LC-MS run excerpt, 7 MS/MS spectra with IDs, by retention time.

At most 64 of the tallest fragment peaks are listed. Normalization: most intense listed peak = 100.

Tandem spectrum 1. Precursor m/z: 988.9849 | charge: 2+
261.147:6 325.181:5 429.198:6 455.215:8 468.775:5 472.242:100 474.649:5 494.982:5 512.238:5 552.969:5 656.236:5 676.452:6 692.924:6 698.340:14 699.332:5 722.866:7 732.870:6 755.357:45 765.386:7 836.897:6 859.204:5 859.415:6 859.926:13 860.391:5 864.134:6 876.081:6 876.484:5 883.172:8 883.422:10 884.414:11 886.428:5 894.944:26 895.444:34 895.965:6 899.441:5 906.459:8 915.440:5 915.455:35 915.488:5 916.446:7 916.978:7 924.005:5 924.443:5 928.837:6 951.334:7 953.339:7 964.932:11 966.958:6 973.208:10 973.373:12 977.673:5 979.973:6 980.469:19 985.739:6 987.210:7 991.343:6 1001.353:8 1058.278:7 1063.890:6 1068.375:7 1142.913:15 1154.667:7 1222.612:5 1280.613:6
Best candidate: STPTGITDHIAQGPEPNLE, 0.90
Modified residues: none; Species: Mus musculus
Peak assignments:
261.147 6 y2
325.181 5 unassigned
429.198 6 unassigned
455.215 8 y4-NH3
468.775 5 unassigned
472.242 100 y4
474.649 5 unassigned
494.982 5 unassigned
512.238 5 unassigned
552.969 5 unassigned
656.236 5 unassigned
676.452 6 unassigned
692.924 6 unassigned
698.340 14 y6
699.332 5 unassigned
722.866 7 unassigned
732.870 6 unassigned
755.357 45 y7
765.386 7 unassigned
836.897 6 unassigned
859.204 5 unassigned
859.415 6 unassigned
859.926 13 unassigned
860.391 5 unassigned
864.134 6 unassigned
876.081 6 unassigned
876.484 5 unassigned
883.172 8 unassigned
883.422 10 y8
884.414 11 unassigned
886.428 5 y17-NH3++
894.944 26 y17++
895.444 34 y17++ iso1
895.965 6 unassigned
899.441 5 unassigned
906.459 8 b18-H2O++
915.440 5 unassigned
915.455 35 b18++
915.488 5 unassigned
916.446 7 unassigned
916.978 7 unassigned
924.005 5 unassigned
924.443 5 unassigned
928.837 6 unassigned
951.334 7 unassigned
953.339 7 unassigned
964.932 11 unassigned
966.958 6 unassigned
973.208 10 unassigned
973.373 12 unassigned
977.673 5 unassigned
979.973 6 parent-H2O++
980.469 19 parent-NH3++
985.739 6 unassigned
987.210 7 unassigned
991.343 6 unassigned
1001.353 8 unassigned
1058.278 7 unassigned
1063.890 6 unassigned
1068.375 7 unassigned
1142.913 15 unassigned
1154.667 7 unassigned
1222.612 5 b12
1280.613 6 unassigned

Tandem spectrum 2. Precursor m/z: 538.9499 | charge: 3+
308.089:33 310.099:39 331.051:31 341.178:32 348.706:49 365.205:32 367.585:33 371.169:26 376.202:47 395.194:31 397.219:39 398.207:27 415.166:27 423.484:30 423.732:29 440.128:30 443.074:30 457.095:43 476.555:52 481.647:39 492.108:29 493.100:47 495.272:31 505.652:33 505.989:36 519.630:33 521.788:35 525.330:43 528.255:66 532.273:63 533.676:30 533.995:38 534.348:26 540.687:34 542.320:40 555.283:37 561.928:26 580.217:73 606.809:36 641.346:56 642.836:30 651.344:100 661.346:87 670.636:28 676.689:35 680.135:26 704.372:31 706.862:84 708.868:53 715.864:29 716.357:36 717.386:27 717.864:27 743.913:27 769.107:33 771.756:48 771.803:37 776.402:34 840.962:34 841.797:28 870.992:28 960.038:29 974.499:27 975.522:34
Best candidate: ALEPHINAQIMQLH, 0.90
Modified residues: none; Species: Mus musculus
Peak assignments:
308.089 33 unassigned
310.099 39 unassigned
331.051 31 unassigned
341.178 32 unassigned
348.706 49 unassigned
365.205 32 unassigned
367.585 33 unassigned
371.169 26 unassigned
376.202 47 unassigned
395.194 31 unassigned
397.219 39 y3
398.207 27 unassigned
415.166 27 unassigned
423.484 30 unassigned
423.732 29 b8++
440.128 30 unassigned
443.074 30 unassigned
457.095 43 unassigned
476.555 52 unassigned
481.647 39 unassigned
492.108 29 unassigned
493.100 47 unassigned
495.272 31 unassigned
505.652 33 unassigned
505.989 36 unassigned
519.630 33 unassigned
521.788 35 unassigned
525.330 43 unassigned
528.255 66 y4
532.273 63 unassigned
533.676 30 unassigned
533.995 38 unassigned
534.348 26 unassigned
540.687 34 unassigned
542.320 40 unassigned
555.283 37 unassigned
561.928 26 unassigned
580.217 73 unassigned
606.809 36 unassigned
641.346 56 y5
642.836 30 y11-NH3++
651.344 100 y11++
661.346 87 unassigned
670.636 28 unassigned
676.689 35 unassigned
680.135 26 unassigned
704.372 31 unassigned
706.862 84 y12-H2O++
708.868 53 unassigned
715.864 29 y12++
716.357 36 unassigned
717.386 27 unassigned
717.864 27 unassigned
743.913 27 unassigned
769.107 33 unassigned
771.756 48 unassigned
771.803 37 unassigned
776.402 34 unassigned
840.962 34 unassigned
841.797 28 unassigned
870.992 28 unassigned
960.038 29 unassigned
974.499 27 b9
975.522 34 unassigned

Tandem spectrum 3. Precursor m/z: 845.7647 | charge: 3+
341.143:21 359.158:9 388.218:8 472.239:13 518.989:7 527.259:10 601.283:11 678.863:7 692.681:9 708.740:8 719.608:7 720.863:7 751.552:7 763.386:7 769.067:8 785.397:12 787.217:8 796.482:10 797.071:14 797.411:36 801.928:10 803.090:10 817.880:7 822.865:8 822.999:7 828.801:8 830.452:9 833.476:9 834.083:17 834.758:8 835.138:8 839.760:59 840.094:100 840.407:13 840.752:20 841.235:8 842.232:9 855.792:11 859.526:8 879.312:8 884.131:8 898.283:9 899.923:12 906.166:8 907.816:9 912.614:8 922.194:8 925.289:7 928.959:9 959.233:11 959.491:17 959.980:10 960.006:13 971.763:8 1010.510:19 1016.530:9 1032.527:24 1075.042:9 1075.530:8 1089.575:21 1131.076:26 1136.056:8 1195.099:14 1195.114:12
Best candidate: ETQIEWFRAGSALNRMKELQQ, 0.90
Modified residues: none; Species: Mus musculus
Peak assignments:
341.143 21 b3-H2O
359.158 9 b3
388.218 8 y3
472.239 13 b4
518.989 7 unassigned
527.259 10 unassigned
601.283 11 b5
678.863 7 y12-H2O++
692.681 9 unassigned
708.740 8 unassigned
719.608 7 unassigned
720.863 7 unassigned
751.552 7 unassigned
763.386 7 unassigned
769.067 8 y19+++
785.397 12 unassigned
787.217 8 unassigned
796.482 10 unassigned
797.071 14 unassigned
797.411 36 unassigned
801.928 10 unassigned
803.090 10 unassigned
817.880 7 unassigned
822.865 8 unassigned
822.999 7 unassigned
828.801 8 unassigned
830.452 9 unassigned
833.476 9 unassigned
834.083 17 unassigned
834.758 8 unassigned
835.138 8 unassigned
839.760 59 parent-H2O+++
840.094 100 parent-NH3+++
840.407 13 unassigned
840.752 20 unassigned
841.235 8 unassigned
842.232 9 unassigned
855.792 11 unassigned
859.526 8 unassigned
879.312 8 unassigned
884.131 8 unassigned
898.283 9 unassigned
899.923 12 unassigned
906.166 8 unassigned
907.816 9 unassigned
912.614 8 unassigned
922.194 8 unassigned
925.289 7 unassigned
928.959 9 unassigned
959.233 11 unassigned
959.491 17 y16-NH3++
959.980 10 unassigned
960.006 13 unassigned
971.763 8 unassigned
1010.510 19 unassigned
1016.530 9 unassigned
1032.527 24 y17++
1075.042 9 unassigned
1075.530 8 unassigned
1089.575 21 unassigned
1131.076 26 b19++
1136.056 8 unassigned
1195.099 14 unassigned
1195.114 12 b20++

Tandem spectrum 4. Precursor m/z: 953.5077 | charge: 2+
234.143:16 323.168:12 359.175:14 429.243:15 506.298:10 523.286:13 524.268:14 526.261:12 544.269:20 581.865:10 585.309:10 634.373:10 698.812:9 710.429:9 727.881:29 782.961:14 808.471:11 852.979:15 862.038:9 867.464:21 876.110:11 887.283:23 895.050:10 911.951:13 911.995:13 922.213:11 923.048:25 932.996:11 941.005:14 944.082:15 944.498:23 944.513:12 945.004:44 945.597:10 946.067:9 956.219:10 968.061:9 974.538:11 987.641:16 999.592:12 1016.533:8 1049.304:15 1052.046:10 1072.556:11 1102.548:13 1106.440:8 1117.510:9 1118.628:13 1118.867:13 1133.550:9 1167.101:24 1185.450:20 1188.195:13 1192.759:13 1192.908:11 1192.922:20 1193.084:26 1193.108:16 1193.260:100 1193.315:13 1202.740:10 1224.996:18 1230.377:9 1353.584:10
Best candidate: ATNAVSPLKEQIMAFASK, 0.90
Modified residues: none; Species: Mus musculus
Peak assignments:
234.143 16 y2
323.168 12 unassigned
359.175 14 unassigned
429.243 15 unassigned
506.298 10 unassigned
523.286 13 y5
524.268 14 unassigned
526.261 12 b6-H2O
544.269 20 b6
581.865 10 unassigned
585.309 10 unassigned
634.373 10 unassigned
698.812 9 unassigned
710.429 9 unassigned
727.881 29 b14++
782.961 14 unassigned
808.471 11 unassigned
852.979 15 unassigned
862.038 9 unassigned
867.464 21 y16++
876.110 11 unassigned
887.283 23 unassigned
895.050 10 unassigned
911.951 13 unassigned
911.995 13 unassigned
922.213 11 unassigned
923.048 25 unassigned
932.996 11 unassigned
941.005 14 unassigned
944.082 15 unassigned
944.498 23 parent-H2O++
944.513 12 unassigned
945.004 44 parent-NH3++
945.597 10 unassigned
946.067 9 unassigned
956.219 10 unassigned
968.061 9 unassigned
974.538 11 unassigned
987.641 16 unassigned
999.592 12 unassigned
1016.533 8 unassigned
1049.304 15 unassigned
1052.046 10 unassigned
1072.556 11 unassigned
1102.548 13 unassigned
1106.440 8 unassigned
1117.510 9 unassigned
1118.628 13 unassigned
1118.867 13 unassigned
1133.550 9 unassigned
1167.101 24 unassigned
1185.450 20 unassigned
1188.195 13 unassigned
1192.759 13 unassigned
1192.908 11 unassigned
1192.922 20 unassigned
1193.084 26 unassigned
1193.108 16 unassigned
1193.260 100 unassigned
1193.315 13 unassigned
1202.740 10 unassigned
1224.996 18 unassigned
1230.377 9 unassigned
1353.584 10 unassigned

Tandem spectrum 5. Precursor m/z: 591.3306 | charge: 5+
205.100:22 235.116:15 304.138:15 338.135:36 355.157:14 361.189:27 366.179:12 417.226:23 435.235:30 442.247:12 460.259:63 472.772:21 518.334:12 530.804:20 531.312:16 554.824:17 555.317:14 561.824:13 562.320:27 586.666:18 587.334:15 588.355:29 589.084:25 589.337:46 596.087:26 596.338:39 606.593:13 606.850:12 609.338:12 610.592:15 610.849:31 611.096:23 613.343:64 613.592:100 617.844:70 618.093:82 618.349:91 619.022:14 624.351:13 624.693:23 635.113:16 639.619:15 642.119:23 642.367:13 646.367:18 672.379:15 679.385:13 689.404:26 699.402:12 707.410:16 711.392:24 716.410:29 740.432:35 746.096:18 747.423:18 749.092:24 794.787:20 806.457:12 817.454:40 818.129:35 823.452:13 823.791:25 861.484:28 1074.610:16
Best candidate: TMKVKTPWELKWTKIYLPHSLPQQ, 0.90
Modified residues: none; Species: Mus musculus
Peak assignments:
205.100 22 a2
235.116 15 unassigned
304.138 15 unassigned
338.135 36 unassigned
355.157 14 unassigned
361.189 27 b3
366.179 12 unassigned
417.226 23 unassigned
435.235 30 unassigned
442.247 12 b4-H2O
460.259 63 b4
472.772 21 unassigned
518.334 12 unassigned
530.804 20 unassigned
531.312 16 unassigned
554.824 17 unassigned
555.317 14 unassigned
561.824 13 unassigned
562.320 27 unassigned
586.666 18 b14+++
587.334 15 unassigned
588.355 29 b5
589.084 25 unassigned
589.337 46 unassigned
596.087 26 unassigned
596.338 39 unassigned
606.593 13 unassigned
606.850 12 unassigned
609.338 12 unassigned
610.592 15 unassigned
610.849 31 unassigned
611.096 23 unassigned
613.343 64 unassigned
613.592 100 unassigned
617.844 70 unassigned
618.093 82 unassigned
618.349 91 unassigned
619.022 14 unassigned
624.351 13 unassigned
624.693 23 unassigned
635.113 16 unassigned
639.619 15 unassigned
642.119 23 unassigned
642.367 13 unassigned
646.367 18 unassigned
672.379 15 b6-NH3
679.385 13 unassigned
689.404 26 b6
699.402 12 unassigned
707.410 16 unassigned
711.392 24 unassigned
716.410 29 b17+++
740.432 35 unassigned
746.096 18 unassigned
747.423 18 unassigned
749.092 24 unassigned
794.787 20 unassigned
806.457 12 unassigned
817.454 40 unassigned
818.129 35 unassigned
823.452 13 b20+++
823.791 25 b20+++ iso1
861.484 28 unassigned
1074.610 16 unassigned

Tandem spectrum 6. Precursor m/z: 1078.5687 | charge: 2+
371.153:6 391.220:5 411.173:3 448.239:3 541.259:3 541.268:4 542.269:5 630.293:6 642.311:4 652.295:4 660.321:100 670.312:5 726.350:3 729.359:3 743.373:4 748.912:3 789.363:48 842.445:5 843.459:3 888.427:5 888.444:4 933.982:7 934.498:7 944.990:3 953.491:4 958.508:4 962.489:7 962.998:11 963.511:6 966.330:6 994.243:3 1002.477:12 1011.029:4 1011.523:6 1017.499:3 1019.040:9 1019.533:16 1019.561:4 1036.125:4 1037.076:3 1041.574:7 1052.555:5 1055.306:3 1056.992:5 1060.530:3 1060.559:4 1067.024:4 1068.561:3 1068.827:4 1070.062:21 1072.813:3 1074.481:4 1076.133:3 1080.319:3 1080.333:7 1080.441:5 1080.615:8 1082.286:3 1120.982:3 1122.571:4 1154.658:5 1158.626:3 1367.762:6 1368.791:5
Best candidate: MVIDNGIVKALNVEPDGTGLT, 0.99
Modified residues: none; Species: Mus musculus
Peak assignments:
371.153 6 PDGT internal
391.220 5 y4
411.173 3 unassigned
448.239 3 y5
541.259 3 PDGTGL internal
541.268 4 unassigned
542.269 5 unassigned
630.293 6 b6
642.311 4 y7-H2O
652.295 4 unassigned
660.321 100 y7
670.312 5 unassigned
726.350 3 b7-NH3
729.359 3 unassigned
743.373 4 b7
748.912 3 b14++
789.363 48 y8
842.445 5 b8
843.459 3 unassigned
888.427 5 y9
888.444 4 unassigned
933.982 7 b18++
934.498 7 unassigned
944.990 3 unassigned
953.491 4 b19-H2O++
958.508 4 unassigned
962.489 7 b19++
962.998 11 b19++ iso1
963.511 6 y19++
966.330 6 unassigned
994.243 3 unassigned
1002.477 12 y10
1011.029 4 unassigned
1011.523 6 unassigned
1017.499 3 unassigned
1019.040 9 b20++
1019.533 16 b20++ iso1
1019.561 4 unassigned
1036.125 4 unassigned
1037.076 3 unassigned
1041.574 7 b10
1052.555 5 unassigned
1055.306 3 unassigned
1056.992 5 unassigned
1060.530 3 unassigned
1060.559 4 unassigned
1067.024 4 unassigned
1068.561 3 unassigned
1068.827 4 unassigned
1070.062 21 parent-NH3++
1072.813 3 unassigned
1074.481 4 unassigned
1076.133 3 unassigned
1080.319 3 unassigned
1080.333 7 unassigned
1080.441 5 unassigned
1080.615 8 unassigned
1082.286 3 unassigned
1120.982 3 unassigned
1122.571 4 unassigned
1154.658 5 b11
1158.626 3 unassigned
1367.762 6 b13
1368.791 5 unassigned

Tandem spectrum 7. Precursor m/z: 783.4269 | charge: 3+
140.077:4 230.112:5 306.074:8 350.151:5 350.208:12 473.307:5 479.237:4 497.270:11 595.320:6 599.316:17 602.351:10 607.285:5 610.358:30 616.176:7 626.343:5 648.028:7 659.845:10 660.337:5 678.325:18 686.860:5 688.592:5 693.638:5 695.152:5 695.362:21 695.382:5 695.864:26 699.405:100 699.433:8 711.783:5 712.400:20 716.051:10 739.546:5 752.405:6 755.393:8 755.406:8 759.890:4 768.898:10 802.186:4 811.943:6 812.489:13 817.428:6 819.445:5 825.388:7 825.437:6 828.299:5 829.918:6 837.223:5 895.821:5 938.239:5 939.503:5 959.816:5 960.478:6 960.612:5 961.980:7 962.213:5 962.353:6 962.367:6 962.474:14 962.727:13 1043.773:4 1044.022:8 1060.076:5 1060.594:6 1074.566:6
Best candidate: TQQQLIKYWEAFLPEAKAIA, 0.99
Modified residues: none; Species: Mus musculus
Peak assignments:
140.077 4 unassigned
230.112 5 b2
306.074 8 unassigned
350.151 5 YW internal
350.208 12 y7++
473.307 5 y5
479.237 4 unassigned
497.270 11 PEAKA internal
595.320 6 b9++
599.316 17 b5
602.351 10 y6
607.285 5 KYWE internal
610.358 30 PEAKAI internal
616.176 7 unassigned
626.343 5 unassigned
648.028 7 unassigned
659.845 10 b10++
660.337 5 unassigned
678.325 18 unassigned
686.860 5 unassigned
688.592 5 unassigned
693.638 5 unassigned
695.152 5 unassigned
695.362 21 b11++
695.382 5 b6-NH3
695.864 26 b11++ iso1
699.405 100 y7
699.433 8 unassigned
711.783 5 unassigned
712.400 20 b6
716.051 10 unassigned
739.546 5 unassigned
752.405 6 unassigned
755.393 8 unassigned
755.406 8 unassigned
759.890 4 b12-H2O++
768.898 10 b12++
802.186 4 unassigned
811.943 6 unassigned
812.489 13 y8
817.428 6 unassigned
819.445 5 unassigned
825.388 7 unassigned
825.437 6 b13++
828.299 5 unassigned
829.918 6 unassigned
837.223 5 unassigned
895.821 5 unassigned
938.239 5 unassigned
939.503 5 unassigned
959.816 5 unassigned
960.478 6 unassigned
960.612 5 unassigned
961.980 7 unassigned
962.213 5 unassigned
962.353 6 unassigned
962.367 6 unassigned
962.474 14 unassigned
962.727 13 unassigned
1043.773 4 unassigned
1044.022 8 unassigned
1060.076 5 y18++
1060.594 6 unassigned
1074.566 6 unassigned

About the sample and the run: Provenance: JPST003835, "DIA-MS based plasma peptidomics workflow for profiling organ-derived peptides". The sample was sourced from Mus musculus. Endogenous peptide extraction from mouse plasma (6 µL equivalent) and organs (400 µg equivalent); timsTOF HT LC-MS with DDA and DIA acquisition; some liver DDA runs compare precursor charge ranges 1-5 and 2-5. Recorded for this sample: material: kidney; extract: endogenous peptide extract. Digestion: none; peptides measured without protease treatment. The spectra were recorded on timsTOF HT.